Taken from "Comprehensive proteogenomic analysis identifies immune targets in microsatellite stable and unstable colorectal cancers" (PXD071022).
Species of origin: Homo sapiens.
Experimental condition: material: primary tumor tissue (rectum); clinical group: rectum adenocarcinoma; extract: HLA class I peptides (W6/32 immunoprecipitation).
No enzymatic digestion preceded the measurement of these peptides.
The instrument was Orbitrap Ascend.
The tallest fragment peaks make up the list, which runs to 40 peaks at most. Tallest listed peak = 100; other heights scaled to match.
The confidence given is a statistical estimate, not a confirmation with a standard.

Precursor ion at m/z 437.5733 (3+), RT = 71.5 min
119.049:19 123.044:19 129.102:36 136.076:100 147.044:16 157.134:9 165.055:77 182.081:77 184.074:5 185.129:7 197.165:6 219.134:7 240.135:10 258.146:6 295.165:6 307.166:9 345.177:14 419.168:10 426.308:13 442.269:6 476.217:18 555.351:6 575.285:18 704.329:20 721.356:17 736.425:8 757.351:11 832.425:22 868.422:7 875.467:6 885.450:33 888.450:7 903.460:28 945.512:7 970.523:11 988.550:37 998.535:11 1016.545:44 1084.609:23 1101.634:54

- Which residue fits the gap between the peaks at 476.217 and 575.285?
  Delta = 99.068; match: valine (V) (residue mass 99.068).

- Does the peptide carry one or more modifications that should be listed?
  No.

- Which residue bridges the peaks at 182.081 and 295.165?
  The residue matching the gap of 113.084 is leucine or isoleucine (L/I), residue mass 113.084.

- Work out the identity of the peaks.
  imm. Y 136.076
internal-AL-CO 157.134
y1 182.081
internal-AL 185.129
internal-EK-H2O 240.135
internal-EK 258.146
y2 295.165
b3 345.177
internal-KALL 426.308
internal-EKAL 442.269
b4 476.217
b5 575.285
b6 704.329
y6 736.425
b7 832.425
a8 875.467
b8-H2O 885.450
b8 903.460
a9 988.550
b9-H2O 998.535
b9 1016.545

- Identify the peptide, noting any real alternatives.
  KTDMVEKALLY (0.99)

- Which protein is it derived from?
  Unconventional myosin-Id (MYO1D, O94832), residues 307 to 317.

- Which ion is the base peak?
  The peak at m/z 136.076 belongs to imm. Y, i.e. the immonium ion of tyrosine.

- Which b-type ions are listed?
  b3, b4, b5, b6, b7, b8 and b9.

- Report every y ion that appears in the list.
  y1, y2 and y6.